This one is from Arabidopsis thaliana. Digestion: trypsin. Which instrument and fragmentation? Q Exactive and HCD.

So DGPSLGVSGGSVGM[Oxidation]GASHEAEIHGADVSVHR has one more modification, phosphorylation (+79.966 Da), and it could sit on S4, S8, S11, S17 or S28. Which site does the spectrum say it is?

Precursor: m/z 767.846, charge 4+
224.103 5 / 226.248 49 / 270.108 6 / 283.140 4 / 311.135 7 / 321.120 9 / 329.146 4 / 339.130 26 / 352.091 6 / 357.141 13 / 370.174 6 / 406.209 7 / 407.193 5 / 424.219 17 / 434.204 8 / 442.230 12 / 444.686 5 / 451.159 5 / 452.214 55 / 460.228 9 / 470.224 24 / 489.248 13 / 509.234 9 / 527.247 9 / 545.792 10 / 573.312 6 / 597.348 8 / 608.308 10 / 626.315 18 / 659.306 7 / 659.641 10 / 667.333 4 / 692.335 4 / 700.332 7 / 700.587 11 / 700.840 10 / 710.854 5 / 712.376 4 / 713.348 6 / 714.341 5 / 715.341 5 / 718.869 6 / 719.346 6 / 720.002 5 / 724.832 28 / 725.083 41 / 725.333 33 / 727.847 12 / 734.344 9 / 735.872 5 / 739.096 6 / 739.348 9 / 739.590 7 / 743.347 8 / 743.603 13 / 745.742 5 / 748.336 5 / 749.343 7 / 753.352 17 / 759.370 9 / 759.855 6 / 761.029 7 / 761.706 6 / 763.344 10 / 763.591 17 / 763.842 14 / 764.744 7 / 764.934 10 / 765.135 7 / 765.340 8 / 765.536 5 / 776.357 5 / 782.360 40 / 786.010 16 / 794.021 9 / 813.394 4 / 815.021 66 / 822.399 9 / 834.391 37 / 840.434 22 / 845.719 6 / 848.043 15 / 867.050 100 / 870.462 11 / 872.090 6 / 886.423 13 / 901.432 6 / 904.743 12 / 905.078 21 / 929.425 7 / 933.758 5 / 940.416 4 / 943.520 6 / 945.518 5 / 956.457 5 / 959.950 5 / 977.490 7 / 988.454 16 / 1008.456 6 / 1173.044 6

The modification is assigned to S11: DGPSLGVSGGS[Phospho]VGM[Oxidation]GASHEAEIHGADVSVHR. On the basis of b8 at 713.348 and y23(3+) at 786.010, the site that fits is S11, not S8. Checked against y15(2+) at 822.399, y17(2+) at 886.423 and y19(2+) at 988.454: S11 fits, no fit for S17. b5 at 470.224, y24(3+) at 815.021 and y26(3+) at 867.050 can be matched with the modification on S11, but not with it on S4.

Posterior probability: 90%
Close rivals: DGPSLGVS[Phospho]GGSVGM[Oxidation]GASHEAEIHGADVSVHR 10%
What each peak is under the best match: 867.050 is y26(3+), 815.021 is y24(3+), 452.214 is b5-H2O, 725.083 is y29(4+) isotope, 725.333 is y29(4+) 2nd isotope, 724.832 is y29(4+), 339.130 is b4-H2O, 470.224 is b5, 840.434 is y8, 905.078 is y27(3+) isotope, 626.315 is b7, 763.591 is precursor-NH3(4+), 988.454 is y19(2+), 786.010 is y23(3+), 848.043 is y25(3+), 763.842 is precursor-NH3(4+) isotope, 489.248 is y9(2+), 357.141 is b4, 886.423 is y17(2+), 743.603 is precursor-H3PO4(4+) isotope, 442.230 is a5, 904.743 is y27(3+), 608.308 is b7-H2O, 763.344 is precursor-H2O(4+), 545.792 is y10(2+), 659.641 is y19(3+) isotope, 509.234 is b6-H2O, 527.247 is b6, 822.399 is y15(2+), 597.348 is y5, 743.347 is precursor-H3PO4(4+), 977.490 is y9, 659.306 is y19(3+), 713.348 is b8, 270.108 is b3, 1173.044 is y24-H3PO4(2+), 959.950 is y18(2+), 933.758 is y28(3+), 956.457 is y19-CH4SO(2+), 712.376 is y6, 813.394 is y15-H2O(2+), 692.335 is y20(3+), 329.146 is a4